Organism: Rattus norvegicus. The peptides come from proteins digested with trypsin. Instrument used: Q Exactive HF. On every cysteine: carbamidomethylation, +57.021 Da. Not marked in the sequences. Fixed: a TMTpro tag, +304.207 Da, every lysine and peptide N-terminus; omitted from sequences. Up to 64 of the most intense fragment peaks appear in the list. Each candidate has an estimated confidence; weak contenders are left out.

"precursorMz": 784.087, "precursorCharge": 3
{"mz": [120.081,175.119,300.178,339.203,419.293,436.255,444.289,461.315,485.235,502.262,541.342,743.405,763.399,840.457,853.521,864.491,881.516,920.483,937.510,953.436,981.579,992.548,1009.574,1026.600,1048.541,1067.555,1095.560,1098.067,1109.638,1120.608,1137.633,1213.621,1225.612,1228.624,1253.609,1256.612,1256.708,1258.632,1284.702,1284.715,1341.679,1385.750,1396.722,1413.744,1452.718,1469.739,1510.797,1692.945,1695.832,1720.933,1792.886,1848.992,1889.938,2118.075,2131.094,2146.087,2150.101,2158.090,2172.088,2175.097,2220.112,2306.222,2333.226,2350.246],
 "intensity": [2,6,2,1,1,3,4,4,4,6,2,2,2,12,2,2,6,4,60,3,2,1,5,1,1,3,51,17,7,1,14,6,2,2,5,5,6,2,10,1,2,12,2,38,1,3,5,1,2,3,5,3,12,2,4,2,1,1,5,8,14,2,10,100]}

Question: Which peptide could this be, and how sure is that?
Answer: {"RPPPEQQFEPPLQPTER": "99%"}

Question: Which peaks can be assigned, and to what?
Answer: immonium F at 120.081, y1 at 175.119, int. PLQ at 339.203, int. PPLQ at 436.255, b1 at 461.315, y4-NH3 at 485.235, y4 at 502.262, b2-NH3 at 541.342, y6 at 743.405, y7 at 840.457, a5 at 853.521, b5-NH3 at 864.491, b5 at 881.516, y8-NH3 at 920.483, y8 at 937.510, a6 at 981.579, b6-NH3 at 992.548, b6 at 1009.574, y9-H2O at 1048.541, a7 at 1109.638, b7-NH3 at 1120.608, b7 at 1137.633, y10 at 1213.621, a8 at 1256.708, b8 at 1284.702, y11 at 1341.679, a9 at 1385.750, b9-NH3 at 1396.722, b9 at 1413.744, y12-NH3 at 1452.718, y12 at 1469.739, b10 at 1510.797, a12 at 1692.945, y14 at 1695.832, b12 at 1720.933, y15 at 1792.886, b13 at 1848.992, y16 at 1889.938, precursor at 2350.246

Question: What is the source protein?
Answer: RCG60860 (Ado, A6JKV8), residues 132 to 148.